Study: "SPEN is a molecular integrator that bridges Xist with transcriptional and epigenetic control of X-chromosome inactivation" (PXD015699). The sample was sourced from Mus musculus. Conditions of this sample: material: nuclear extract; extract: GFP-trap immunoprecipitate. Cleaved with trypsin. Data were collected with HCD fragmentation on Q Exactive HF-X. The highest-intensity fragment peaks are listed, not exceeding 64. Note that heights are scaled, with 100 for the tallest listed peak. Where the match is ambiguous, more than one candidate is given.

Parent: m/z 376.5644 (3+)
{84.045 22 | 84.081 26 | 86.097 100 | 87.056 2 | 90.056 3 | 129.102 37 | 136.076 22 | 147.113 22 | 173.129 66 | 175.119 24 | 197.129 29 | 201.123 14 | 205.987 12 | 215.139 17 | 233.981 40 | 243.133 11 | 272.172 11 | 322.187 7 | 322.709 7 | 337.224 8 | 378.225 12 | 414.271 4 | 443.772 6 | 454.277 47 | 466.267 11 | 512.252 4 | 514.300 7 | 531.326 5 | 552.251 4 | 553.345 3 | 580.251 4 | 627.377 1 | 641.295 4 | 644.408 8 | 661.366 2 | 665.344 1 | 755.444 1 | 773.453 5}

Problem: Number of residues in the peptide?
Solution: 9 amino acid residues.

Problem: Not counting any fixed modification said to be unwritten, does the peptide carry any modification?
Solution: No, none to report.

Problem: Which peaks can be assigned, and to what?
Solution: 147.113 y1; 531.326 y4; 644.408 y5; 322.709 y5²⁺; 773.453 y6; 443.772 y7²⁺; 129.102 y1-H2O; 514.300 y4-NH3; 627.377 y5-NH3; 755.444 y6-H2O; 378.225 y6-H2O²⁺; 337.224 b3-H2O; 466.267 b4-H2O; 84.045 imm. E-H2O; 84.081 imm. K-NH3; 86.097 imm. L/I

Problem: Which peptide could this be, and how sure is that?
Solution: QLLELQQKK
Assignment confidence: 0.99

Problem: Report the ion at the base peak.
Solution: The peak at m/z 86.097 is the ion imm. L/I, which here means the immonium ion of leucine or isoleucine.